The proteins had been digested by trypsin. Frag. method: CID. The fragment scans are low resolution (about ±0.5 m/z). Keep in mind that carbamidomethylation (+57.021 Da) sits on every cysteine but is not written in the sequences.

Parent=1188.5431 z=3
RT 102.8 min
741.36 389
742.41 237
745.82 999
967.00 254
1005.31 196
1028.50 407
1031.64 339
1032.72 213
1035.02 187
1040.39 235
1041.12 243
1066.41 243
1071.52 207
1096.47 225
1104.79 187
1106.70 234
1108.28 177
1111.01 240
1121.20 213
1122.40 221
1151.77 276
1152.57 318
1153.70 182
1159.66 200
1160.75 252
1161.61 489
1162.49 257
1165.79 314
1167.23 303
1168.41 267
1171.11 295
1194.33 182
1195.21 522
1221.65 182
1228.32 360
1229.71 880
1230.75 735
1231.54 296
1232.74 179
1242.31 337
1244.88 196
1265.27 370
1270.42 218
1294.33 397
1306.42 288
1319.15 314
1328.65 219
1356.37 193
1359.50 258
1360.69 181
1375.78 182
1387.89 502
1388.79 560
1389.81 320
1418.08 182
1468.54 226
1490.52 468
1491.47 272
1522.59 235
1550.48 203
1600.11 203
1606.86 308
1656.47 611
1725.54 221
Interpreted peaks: y13++ = 745.82 | y17++ = 967.00 | b17-H2O++ = 1028.50 | y18++ = 1031.64 | y19++ = 1096.47 | y20++ = 1161.61 | y13 or y25++ = 1490.52 | b26++ = 1550.48 | b27++ = 1606.86 | b28++ = 1656.47
Plausible peptides:
- LNEIDFYEAFMEEPMTIPDKPNSEEEIVSF | 0.90
PTMs: none; Error: +0.8 ppm; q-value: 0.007; Observed mass: 3562.607 Da; Order not fixed by the main ion series: L1-F10, P14-I17, P18-E26, S29-F30